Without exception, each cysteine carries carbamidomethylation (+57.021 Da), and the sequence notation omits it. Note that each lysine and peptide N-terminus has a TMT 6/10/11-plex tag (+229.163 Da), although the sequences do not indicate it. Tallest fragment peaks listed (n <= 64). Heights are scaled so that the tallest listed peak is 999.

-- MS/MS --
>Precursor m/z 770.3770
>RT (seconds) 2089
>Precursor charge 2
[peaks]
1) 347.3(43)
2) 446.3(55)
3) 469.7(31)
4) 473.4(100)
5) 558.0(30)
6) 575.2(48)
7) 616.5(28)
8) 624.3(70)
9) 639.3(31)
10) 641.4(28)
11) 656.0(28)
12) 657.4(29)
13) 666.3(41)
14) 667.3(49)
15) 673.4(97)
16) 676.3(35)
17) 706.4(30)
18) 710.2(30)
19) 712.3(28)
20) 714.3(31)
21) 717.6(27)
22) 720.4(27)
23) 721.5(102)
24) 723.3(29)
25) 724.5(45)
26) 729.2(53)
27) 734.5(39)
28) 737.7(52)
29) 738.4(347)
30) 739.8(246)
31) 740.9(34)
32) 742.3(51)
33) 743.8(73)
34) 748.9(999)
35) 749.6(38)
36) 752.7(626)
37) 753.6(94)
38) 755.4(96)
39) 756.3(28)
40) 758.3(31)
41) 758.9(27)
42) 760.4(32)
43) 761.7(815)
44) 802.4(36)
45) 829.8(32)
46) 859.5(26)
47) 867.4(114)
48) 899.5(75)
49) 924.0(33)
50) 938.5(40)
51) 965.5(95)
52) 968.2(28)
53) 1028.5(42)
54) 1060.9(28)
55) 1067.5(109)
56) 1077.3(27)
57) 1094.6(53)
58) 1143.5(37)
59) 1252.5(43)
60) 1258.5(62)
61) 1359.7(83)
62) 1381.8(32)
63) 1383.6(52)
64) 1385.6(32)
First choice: SEEYEAEGQLR
Certainty: very high, 99%
Mods: only the fixed ones | Formula: C62[13C]4H103N16[15N]O25 | Monoisotopic mass: 1538.7416 Da | Precursor error: -1.4 ppm | Explained intensity: 34% | Bond coverage: 7 of 10 | Source protein: Ninein (NIN, Q8N4C6) | Neutral mass: 1538.739 Da | Residues whose order the peaks leave open: S1-E2, G8-Q9, L10-R11
Interpreted peaks: 446.3 b2, 473.4 y4, 575.2 b3, 673.4 y6, 720.4 b4-H2O, 738.4 b4, 761.7 prec-H2O(2+), 802.4 y7, 867.4 b5, 938.5 b6, 965.5 y8, 1067.5 b7, 1094.6 y9, 1252.5 b9

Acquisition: Species of origin: Homo sapiens. Experimental condition: fraction: 2. Digestion enzyme: trypsin. Measured on Orbitrap Fusion Lumos (CID). Fragment m/z values are accurate only to about 0.5.